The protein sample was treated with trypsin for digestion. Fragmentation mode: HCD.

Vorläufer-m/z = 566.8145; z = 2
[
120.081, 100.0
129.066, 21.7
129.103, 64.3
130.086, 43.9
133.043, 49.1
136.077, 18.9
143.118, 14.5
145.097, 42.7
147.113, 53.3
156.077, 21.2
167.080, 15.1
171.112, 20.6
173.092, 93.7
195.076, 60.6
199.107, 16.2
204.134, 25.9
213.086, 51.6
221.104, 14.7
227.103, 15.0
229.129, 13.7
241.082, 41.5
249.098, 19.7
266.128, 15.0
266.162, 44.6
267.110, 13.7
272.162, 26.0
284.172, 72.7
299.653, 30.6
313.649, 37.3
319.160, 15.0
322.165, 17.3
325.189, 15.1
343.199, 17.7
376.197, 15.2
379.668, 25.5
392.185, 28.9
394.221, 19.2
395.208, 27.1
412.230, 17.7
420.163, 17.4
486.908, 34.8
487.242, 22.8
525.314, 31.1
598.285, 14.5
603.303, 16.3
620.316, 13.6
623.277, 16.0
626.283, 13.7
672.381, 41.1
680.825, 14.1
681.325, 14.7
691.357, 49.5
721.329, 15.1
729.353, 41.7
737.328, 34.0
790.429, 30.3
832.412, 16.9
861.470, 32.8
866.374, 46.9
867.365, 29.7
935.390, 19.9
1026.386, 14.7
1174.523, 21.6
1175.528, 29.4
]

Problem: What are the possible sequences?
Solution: TAVAVATVTN(+0.98)GK, firm, 98%

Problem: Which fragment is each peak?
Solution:
y1-H2O 129.103
y1-NH3 130.086
a2 145.097
y1 147.113
b2 173.092
y2 204.134
b3 272.162
y3 319.160
b4-H2O 325.189
b4 343.199
y6-NH3 603.303
y6 620.316
y7 691.357
y8 790.429
y9 861.470

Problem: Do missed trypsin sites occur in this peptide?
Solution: It has none.

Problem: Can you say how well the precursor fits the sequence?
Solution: m/z (calc) = 566.8141; error = +0.8 ppm.

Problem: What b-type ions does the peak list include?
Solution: b2, b3 and b4.

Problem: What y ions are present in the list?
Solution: y1, y2, y3, y6, y7, y8 and y9.